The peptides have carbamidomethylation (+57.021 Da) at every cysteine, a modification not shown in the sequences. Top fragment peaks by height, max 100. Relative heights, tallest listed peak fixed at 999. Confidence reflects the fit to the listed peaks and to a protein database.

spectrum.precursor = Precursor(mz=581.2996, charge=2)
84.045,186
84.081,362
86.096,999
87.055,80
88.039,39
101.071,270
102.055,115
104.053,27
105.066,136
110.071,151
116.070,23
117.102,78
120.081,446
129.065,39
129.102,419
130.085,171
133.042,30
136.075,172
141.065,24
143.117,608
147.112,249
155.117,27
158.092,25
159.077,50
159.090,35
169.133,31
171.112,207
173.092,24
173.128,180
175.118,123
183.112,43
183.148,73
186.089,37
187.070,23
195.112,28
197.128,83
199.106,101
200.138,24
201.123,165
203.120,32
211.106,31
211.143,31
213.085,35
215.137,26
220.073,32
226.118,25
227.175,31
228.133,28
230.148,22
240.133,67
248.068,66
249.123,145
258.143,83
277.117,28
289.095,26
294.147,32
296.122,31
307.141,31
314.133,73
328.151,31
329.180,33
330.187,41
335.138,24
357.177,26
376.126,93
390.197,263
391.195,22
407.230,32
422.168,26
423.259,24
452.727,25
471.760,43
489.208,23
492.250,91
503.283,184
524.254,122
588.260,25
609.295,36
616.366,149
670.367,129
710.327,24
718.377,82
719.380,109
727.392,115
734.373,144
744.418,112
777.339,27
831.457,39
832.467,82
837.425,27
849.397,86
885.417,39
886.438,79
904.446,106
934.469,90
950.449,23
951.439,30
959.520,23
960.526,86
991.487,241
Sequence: GISCQILGGEK
Estimated confidence: 0.99
Monoisotopic mass: 1160.5860 Da | Matched intensity: 53% | Bonds covered: 8 of 10 | Protein: ABC-type glutathione-S-conjugate transporter (MEDL_58074, A0A8S3UR05) | Location: 1277-1287 | Precursor neutral mass: 1160.585 Da | Residues whose order the peaks leave open: G1-I2
Fragment assignments:
86.096 Imm-L/I
143.117 a2
129.102 y1-H2O
84.081 Imm-K-NH3
101.071 Imm-Q
390.197 y4
147.112 y1
991.487 y9
171.112 b2
84.045 Imm-E-H2O
503.283 y5
130.085 y1-NH3
616.366 y6
102.055 Imm-E
727.392 y7-NH3
744.418 y7
904.446 y8
376.126 SCQ internal
258.143 b3
886.438 b9
240.133 b3-H2O
133.042 Imm-C(cam)
228.133 LGG internal
357.177 LGGE internal
452.727 y8 2+
489.208 ISCQ internal
230.148 a3

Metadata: Species sampled: Mytilus edulis. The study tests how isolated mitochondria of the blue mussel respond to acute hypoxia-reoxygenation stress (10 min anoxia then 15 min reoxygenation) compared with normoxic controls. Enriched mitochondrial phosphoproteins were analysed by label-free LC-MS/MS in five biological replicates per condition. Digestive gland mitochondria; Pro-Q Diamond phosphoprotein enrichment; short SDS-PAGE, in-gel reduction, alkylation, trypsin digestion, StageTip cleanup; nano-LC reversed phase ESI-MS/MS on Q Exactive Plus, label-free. Recorded for this sample: material: digestive gland mitochondria; extract: phosphoprotein enrichment; treatment: hypoxia-reoxygenation (10 min anoxia, 15 min reoxygenation). The peptides result from digestion with trypsin.